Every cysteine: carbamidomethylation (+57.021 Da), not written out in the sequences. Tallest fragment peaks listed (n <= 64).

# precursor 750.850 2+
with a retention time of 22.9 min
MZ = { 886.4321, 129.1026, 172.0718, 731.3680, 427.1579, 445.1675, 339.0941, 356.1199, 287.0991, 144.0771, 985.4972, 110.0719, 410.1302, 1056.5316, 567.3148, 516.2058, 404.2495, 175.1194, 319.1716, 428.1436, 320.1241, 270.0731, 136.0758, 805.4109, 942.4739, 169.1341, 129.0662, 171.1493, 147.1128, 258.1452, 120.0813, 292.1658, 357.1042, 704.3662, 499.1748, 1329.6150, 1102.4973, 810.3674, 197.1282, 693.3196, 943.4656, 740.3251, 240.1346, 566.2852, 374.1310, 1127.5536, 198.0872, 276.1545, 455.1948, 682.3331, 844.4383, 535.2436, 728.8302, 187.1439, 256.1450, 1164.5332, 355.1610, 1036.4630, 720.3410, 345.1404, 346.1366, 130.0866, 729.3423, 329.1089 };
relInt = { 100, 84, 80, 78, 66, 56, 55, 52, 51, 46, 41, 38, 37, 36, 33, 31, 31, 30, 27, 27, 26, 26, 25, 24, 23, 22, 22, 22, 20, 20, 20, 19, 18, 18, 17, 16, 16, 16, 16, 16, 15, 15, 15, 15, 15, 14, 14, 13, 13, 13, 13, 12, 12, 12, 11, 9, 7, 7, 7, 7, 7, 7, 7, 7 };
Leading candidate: (+43.01)-QDSAAVGFDYKEK
Conf.: high
Modifications: carbamylation on the N-terminus
Molecular formula: C65H97N17O24
Calculated mass: 1499.6892 Da
Protein match: Src substrate cortactin (CTTN, Q14247)
Residues: 280-292
Precursor neutral mass: 1499.685 Da
Residues the ladder does not order: G7-F8
Assignments: 120.0813 is immonium F, 129.1026 is y1-H2O, 130.0866 is y1-NH3, 136.0758 is immonium Y, 144.0771 is a1, 147.1128 is y1, 172.0718 is b1, 258.1452 is y2-H2O, 270.0731 is b2-NH3, 276.1545 is y2, 287.0991 is b2, 292.1658 is YK internal, 320.1241 is GFD internal, 345.1404 is DSAA internal, 346.1366 is a3, 356.1199 is b3-H2O, 357.1042 is b3-NH3, 374.1310 is b3, 404.2495 is y3, 427.1579 is b4-H2O, 428.1436 is b4-NH3, 445.1675 is b4, 499.1748 is b5-NH3, 516.2058 is b5, 567.3148 is y4, 682.3331 is y5, 886.4321 is y7, 985.4972 is y8, 1056.5316 is y9, 1329.6150 is y12

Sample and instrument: Organism(s): Homo sapiens. Sample details: material: lung tissue; clinical group: lung squamous cell carcinoma tumor; method: label-free LC-MS/MS, Q Exactive, basic reversed-phase fractionation; fraction: bRPLC fraction 01. Digest: trypsin. How were the ions fragmented? By HCD.